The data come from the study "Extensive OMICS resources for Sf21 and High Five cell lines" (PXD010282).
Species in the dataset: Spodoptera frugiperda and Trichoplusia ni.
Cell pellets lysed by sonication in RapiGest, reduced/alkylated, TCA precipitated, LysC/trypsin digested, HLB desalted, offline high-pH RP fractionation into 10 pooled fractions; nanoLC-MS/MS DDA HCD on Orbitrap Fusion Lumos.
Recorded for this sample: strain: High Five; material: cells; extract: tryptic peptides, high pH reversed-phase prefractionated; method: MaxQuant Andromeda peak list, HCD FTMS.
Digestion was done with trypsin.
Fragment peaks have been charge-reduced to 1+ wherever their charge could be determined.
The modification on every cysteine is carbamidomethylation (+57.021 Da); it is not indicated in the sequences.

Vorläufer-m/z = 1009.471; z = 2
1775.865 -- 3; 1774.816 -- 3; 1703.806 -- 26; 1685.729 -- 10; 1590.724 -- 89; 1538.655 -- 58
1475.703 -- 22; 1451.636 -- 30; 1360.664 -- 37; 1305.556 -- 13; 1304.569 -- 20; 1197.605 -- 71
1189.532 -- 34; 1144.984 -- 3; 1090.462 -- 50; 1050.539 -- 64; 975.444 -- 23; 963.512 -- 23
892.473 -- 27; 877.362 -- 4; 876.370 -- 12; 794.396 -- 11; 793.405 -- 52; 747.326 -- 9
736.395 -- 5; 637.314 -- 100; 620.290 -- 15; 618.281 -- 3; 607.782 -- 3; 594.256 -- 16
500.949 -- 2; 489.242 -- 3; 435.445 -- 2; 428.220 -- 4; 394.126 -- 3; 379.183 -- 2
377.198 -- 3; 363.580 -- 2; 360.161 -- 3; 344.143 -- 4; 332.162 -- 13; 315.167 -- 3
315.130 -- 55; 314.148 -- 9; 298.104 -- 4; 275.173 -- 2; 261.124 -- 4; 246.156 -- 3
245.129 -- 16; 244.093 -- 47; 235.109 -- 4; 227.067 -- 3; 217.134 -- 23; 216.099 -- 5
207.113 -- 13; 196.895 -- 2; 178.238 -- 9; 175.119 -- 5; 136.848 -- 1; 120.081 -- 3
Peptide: NEAIDDYFSAVGVPYMAR
ID confidence: 99%
Modified residues: none | Molecular formula: C90H132N22O29S | From protein: Fatty acid-binding protein-like (LOC113491740, A0A7E5V8S4) | Location: 13-30 | Precursor neutral mass: 2016.927 Da
Peak labels:
ion	m/z
y5	637.314
y14	1590.724
y11	1197.605
y10	1050.539
b3	315.130
y7	793.405
b2	244.093
y12	1360.664
y8	892.473
y15	1703.806
y9	963.512
y13	1475.703
y5-NH3	620.290
int. FS-CO	207.113
a2	216.099
y1	175.119
int. PY	261.124
b3-NH3	298.104
int. FS	235.109
b4	428.220
int. IDD	344.143
y3	377.198
int. DDY	394.126
imm(F)	120.081
int. SAVG	315.167
y2	246.156
b2-NH3	227.067